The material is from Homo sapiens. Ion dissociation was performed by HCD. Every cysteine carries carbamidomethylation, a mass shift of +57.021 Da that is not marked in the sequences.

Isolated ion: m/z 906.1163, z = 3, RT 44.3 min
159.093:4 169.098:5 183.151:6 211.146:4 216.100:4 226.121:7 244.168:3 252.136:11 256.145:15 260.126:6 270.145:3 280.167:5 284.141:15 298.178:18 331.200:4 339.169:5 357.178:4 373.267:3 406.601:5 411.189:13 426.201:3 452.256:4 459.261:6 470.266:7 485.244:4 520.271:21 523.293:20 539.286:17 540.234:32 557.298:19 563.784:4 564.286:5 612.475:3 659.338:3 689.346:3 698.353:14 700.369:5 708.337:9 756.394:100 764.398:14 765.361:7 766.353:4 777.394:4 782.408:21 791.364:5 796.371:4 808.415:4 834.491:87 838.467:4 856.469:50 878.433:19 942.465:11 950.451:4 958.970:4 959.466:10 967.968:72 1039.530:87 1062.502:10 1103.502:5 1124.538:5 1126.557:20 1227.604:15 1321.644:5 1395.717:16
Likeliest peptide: SATPLSPQPPSEEPATSPWPAEQSPK (confident, 99%)
Calculated monoisotopic mass: 2715.3028 Da
Matched intensity: 74%
Source protein: Signal peptide peptidase-like 2B (SPPL2B, Q8TCT7)
Organism: Homo sapiens
Peaks accounted for: 756.394 y7, 1039.530 y9, 967.968 y18^2, 540.234 internal PPSEE, 520.271 y9^2, 782.408 b8, 523.293 internal PLSPQ, 1126.557 y10, 557.298 b6, 298.178 internal PLS, 539.286 b6-H2O, 1395.717 y13, 284.141 internal PW, 1227.604 y11, 256.145 internal PW-CO, 764.398 b8-H2O, 698.353 y13^2, 411.189 internal PPSE, 942.465 y8, 252.136 internal ATP-H2O, 959.466 y18-NH3^2, 470.266 b5, 226.121 internal PQ, 260.126 b3, 459.261 y4, 183.151 internal PL-CO, 169.098 internal PA, 280.167 internal PLS-H2O, 1321.644 b13, 339.169 b4-H2O, 564.286 y10^2 iso1, 958.970 y18-H2O^2, 331.200 y3, 216.100 internal QS, 357.178 b4, 563.784 y10^2, 452.256 b5-H2O, 211.146 internal PL, 159.093 imm(W), 689.346 y13-H2O^2, 659.338 y6, 244.168 y2, 270.145 internal ATP, 426.201 internal PAEQ